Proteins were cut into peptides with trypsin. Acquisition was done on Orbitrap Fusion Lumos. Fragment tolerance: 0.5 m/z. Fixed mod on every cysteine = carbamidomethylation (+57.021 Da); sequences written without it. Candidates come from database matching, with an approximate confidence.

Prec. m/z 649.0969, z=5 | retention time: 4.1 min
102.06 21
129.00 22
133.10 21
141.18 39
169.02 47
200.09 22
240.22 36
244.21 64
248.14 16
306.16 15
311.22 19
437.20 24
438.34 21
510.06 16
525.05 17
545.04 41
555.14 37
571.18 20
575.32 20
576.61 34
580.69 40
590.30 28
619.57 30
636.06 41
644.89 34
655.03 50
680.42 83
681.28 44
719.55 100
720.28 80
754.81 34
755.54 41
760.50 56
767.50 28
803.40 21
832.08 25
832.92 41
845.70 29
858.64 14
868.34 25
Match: APAASEGNHTDGAEEAAGSCAQAPSHSPPNKPK - 0.90
Modified residues: only the fixed ones
Elemental formula: C132H205N43O51S
Calculated mass: 3240.4490 Da
Precursor error: -0.3 ppm
Intensity explained: 51%
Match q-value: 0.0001
Observed mass: 3240.448 Da
Residues the ladder does not order: A1-P2, S5-A13, G18-A23, P24-H26, P28-K31, P32-K33
Fragment annotation: {"y2+": 244.21, "y6+": 680.42, "y7+": 767.50, "y10++": 545.04, "y16++": 832.08, "b2+": 169.02, "b3+": 240.22, "b4+": 311.22, "b13++": 590.30, "b14++": 655.03, "b15++": 719.55, "b16++": 754.81, "y17-H2O++": 858.64, "a2+": 141.18, "y16+++ or b12++": 555.14, "y15++ or y24+++": 803.40, "y6+ M+1": 681.28}